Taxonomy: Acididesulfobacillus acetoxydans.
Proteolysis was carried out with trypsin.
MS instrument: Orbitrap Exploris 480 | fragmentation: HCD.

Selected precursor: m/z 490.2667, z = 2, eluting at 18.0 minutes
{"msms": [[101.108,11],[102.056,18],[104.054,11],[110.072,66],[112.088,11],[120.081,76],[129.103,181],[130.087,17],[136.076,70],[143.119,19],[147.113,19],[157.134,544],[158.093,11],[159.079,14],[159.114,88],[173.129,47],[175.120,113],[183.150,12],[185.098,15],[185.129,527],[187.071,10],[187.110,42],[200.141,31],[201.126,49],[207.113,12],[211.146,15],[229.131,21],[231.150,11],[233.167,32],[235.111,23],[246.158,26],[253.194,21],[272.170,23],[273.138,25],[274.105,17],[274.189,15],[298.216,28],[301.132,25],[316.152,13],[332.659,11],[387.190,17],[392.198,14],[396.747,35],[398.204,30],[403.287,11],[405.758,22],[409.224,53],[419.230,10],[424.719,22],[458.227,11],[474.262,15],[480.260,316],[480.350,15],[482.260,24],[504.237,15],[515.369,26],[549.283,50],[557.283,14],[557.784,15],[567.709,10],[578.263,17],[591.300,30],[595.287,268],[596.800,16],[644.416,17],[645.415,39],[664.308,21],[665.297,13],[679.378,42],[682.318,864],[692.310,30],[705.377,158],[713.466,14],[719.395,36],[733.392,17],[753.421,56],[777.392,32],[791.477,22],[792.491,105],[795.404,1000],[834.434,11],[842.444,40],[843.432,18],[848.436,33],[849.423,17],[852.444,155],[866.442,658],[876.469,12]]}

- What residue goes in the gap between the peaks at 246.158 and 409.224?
  The match is tyrosine (Y): gap 163.066, residue mass 163.063.

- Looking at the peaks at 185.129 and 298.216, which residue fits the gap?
  A residue mass of 113.084, that of leucine or isoleucine (L/I), matches the observed gap of 113.087.

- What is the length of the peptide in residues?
  9 amino acid residues.

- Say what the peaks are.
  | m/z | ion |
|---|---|
| 175.120 | y1 |
| 246.158 | y2 |
| 409.224 | y3 |
| 480.260 | y4 |
| 595.287 | y5 |
| 682.318 | y6 |
| 795.404 | y7 |
| 398.204 | y7(2+) |
| 866.442 | y8 |
| 185.129 | b2 |
| 298.216 | b3 |
| 158.093 | y1-NH3 |
| 229.131 | y2-NH3 |
| 392.198 | y3-NH3 |
| 578.263 | y5-NH3 |
| 664.308 | y6-H2O |
| 665.297 | y6-NH3 |
| 332.659 | y6-H2O(2+) |
| 777.392 | y7-H2O |
| 848.436 | y8-H2O |
| 849.423 | y8-NH3 |
| 424.719 | y8-H2O(2+) |
| 482.260 | b5-H2O |
| 157.134 | a2 |
| 159.079 | int DA-CO |
| 173.129 | int LS-CO |
| 187.071 | int DA |
| 201.126 | int LS |
| 207.113 | int AY-CO |
| 235.111 | int AY |
| 274.105 | int SDA |
| 316.152 | int LSD |
| 387.190 | int ALSD |
| 112.088 | R-NH3 immonium |
| 136.076 | Y immonium |

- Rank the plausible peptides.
  IALSDAYAR
P(correct): 99%

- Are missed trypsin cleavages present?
  Zero.

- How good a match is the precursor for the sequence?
  The error is +5.5 ppm relative to the theoretical m/z of 490.2640.

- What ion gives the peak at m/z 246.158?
  Peak at m/z 246.158, assigned y2: the last 2 residues (AR), charge 1+.

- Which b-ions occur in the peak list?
  b2 and b3.